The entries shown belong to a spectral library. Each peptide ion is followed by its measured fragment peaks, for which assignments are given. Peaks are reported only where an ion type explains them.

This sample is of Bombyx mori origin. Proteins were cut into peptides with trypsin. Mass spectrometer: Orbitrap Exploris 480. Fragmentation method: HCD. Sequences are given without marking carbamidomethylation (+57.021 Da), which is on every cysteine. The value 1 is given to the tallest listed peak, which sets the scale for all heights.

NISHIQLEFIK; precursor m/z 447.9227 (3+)
147.113/1.00 [y1];
200.140/0.39 [a2];
242.187/0.09 [y2-H2O];
260.197/0.37 [y2];
338.182/0.14 [b6-H2O++];
390.201/0.05 [internal LEF];
407.267/0.16 [y3];
466.243/0.05 [internal SHIQ];
518.293/0.08 [y4-H2O];
536.309/0.17 [y4];
557.819/0.22 [y9++];
760.433/0.06 [y6-NH3];
777.456/0.11 [y6];
890.537/0.15 [y7]
Certainty: near certain

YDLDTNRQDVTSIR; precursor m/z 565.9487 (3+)
175.119/0.45 [y1];
251.103/0.34 [a2];
279.098/0.28 [b2];
288.203/0.09 [y2];
476.284/0.16 [y4];
544.796/0.10 [y9++];
575.353/0.24 [y5];
595.319/0.78 [y10++];
644.322/0.09 [y11-NH3++];
652.832/0.54 [y11++];
700.864/0.09 [y12-NH3++];
709.375/1.00 [y12++];
758.381/0.13 [y13-NH3++];
766.889/0.87 [y13++]
Certainty: near certain